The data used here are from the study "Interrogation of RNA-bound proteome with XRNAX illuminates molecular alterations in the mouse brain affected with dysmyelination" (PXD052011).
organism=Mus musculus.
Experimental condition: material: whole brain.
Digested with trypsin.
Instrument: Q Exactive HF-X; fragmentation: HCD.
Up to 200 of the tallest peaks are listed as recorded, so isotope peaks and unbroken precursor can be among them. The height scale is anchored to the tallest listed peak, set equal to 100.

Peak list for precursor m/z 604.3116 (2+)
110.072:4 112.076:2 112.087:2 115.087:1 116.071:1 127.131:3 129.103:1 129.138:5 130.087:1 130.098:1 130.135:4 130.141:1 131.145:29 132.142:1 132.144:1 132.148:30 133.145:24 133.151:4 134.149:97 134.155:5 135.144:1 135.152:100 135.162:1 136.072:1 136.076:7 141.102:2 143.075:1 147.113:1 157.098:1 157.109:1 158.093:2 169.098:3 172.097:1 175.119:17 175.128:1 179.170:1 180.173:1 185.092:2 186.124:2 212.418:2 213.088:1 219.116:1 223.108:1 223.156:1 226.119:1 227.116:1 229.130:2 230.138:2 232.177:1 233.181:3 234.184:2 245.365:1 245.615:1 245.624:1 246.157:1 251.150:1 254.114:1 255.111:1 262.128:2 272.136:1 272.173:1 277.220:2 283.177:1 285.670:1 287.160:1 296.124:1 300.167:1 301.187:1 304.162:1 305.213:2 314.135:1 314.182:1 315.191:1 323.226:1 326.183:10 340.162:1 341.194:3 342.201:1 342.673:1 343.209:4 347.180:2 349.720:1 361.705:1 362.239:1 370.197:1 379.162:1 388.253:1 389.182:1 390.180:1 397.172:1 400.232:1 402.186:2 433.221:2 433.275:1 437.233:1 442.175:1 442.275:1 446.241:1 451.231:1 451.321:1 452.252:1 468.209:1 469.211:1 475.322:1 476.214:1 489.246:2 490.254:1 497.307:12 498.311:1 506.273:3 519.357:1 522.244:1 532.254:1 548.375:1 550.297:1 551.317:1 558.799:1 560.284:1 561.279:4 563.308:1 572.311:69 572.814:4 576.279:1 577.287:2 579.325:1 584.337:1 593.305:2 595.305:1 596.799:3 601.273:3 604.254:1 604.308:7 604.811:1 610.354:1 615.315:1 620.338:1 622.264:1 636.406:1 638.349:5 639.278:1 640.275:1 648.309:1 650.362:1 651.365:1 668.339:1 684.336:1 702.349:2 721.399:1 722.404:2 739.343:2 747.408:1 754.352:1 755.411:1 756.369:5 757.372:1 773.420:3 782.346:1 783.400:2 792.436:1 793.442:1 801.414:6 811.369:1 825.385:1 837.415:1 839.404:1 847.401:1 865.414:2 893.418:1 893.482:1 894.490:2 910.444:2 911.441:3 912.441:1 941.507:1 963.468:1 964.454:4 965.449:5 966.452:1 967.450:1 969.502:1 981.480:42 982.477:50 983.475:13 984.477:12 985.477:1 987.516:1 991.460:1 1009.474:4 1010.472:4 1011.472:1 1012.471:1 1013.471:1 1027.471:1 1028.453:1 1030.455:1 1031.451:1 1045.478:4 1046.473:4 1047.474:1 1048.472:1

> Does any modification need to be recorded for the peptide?
Yes, the peptide bears a TMTpro tag on the N-terminus and oxidation on M1.

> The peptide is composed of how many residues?
Number of residues: 7.

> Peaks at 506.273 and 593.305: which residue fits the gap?
The residue matching the gap of 87.032 is serine (S), residue mass 87.032.

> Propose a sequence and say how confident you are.
(+304.21)-M(+15.99)YSYPAR
ID confidence: confident, 99%

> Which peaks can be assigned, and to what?
Imm-R-NH3 = 112.087; reporter = 127.131; reporter = 129.138; reporter = 130.135; reporter = 130.141; reporter = 131.145; reporter = 132.142; reporter = 132.144; reporter = 132.148; reporter = 133.145; reporter = 133.151; reporter = 134.149; reporter = 134.155; reporter = 135.144; reporter = 135.152; reporter = 135.162; Imm-Y = 136.076; y_1-H2O = 157.109; y_1-NH3 = 158.093; y_1 = 175.119; y_2-NH3 = 229.130; y_2 = 246.157; intact tag = 305.213; y_3-NH3 = 326.183; y_3 = 343.209; b_1 = 452.252; y_4-NH3 = 489.246; y_4-NH3 isotope = 490.254; y_4 = 506.273; b_2-CH4SO = 551.317; precursor-CH4SO++ = 572.311; precursor-CH4SO++ isotope = 572.814; y_5-NH3 = 576.279; y_5 = 593.305; precursor-H2O++ = 595.305; precursor++ = 604.308; precursor++ isotope = 604.811; b_2 = 615.315; b_3-CH4SO = 638.349; b_3-H2O = 684.336; b_3 = 702.349; y_6-NH3 = 739.343; y_6 = 756.369; y_6 isotope = 757.372; b_4-CH4SO = 801.414; a_4 = 837.415; b_4-H2O = 847.401; b_4 = 865.414; b_6-CH4SO = 969.502

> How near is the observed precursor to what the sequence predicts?
By calculation the m/z is 604.3087, which means an error of +4.9 ppm.